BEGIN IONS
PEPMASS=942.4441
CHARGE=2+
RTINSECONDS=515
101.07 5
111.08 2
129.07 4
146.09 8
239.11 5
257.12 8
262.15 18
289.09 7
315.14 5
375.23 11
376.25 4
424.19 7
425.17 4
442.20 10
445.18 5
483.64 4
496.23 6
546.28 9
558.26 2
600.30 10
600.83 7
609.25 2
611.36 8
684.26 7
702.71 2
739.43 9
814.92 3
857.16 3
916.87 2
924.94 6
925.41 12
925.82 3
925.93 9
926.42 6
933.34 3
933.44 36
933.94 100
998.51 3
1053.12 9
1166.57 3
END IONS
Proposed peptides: {"QQGQMQGQQMQHVISR": "90%"}
PTMs: none; Molecular formula: C75H126N28O25S2; Theoretical neutral mass: 1882.8890 Da; Matched intensity: 65%; Bond coverage: 7 of 15; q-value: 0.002; Species: Brassica oleracea; Observed mass: 1882.874 Da
Marked peaks:
262.15  y(2)
375.23  y(3)
611.36  y(5)
739.43  y(6)
998.51  y(8)
257.12  b(2)
442.20  b(4)
1166.57  y(10)-NH3
239.11  b(2)-H2O
424.19  b(4)-H2O
425.17  b(4)-NH3
684.26  b(6)-NH3
101.07  a(1)
933.44  p-H2O^2
933.94  p-NH3^2
445.18  int. QGQM

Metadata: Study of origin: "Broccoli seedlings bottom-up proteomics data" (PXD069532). The sample comes from Brassica oleracea var. italica. Conditions of this sample: material: seedlings. Proteolysis was carried out with trypsin. Which instrument and fragmentation? 6550 iFunnel Q-TOF LC/MS and HCD.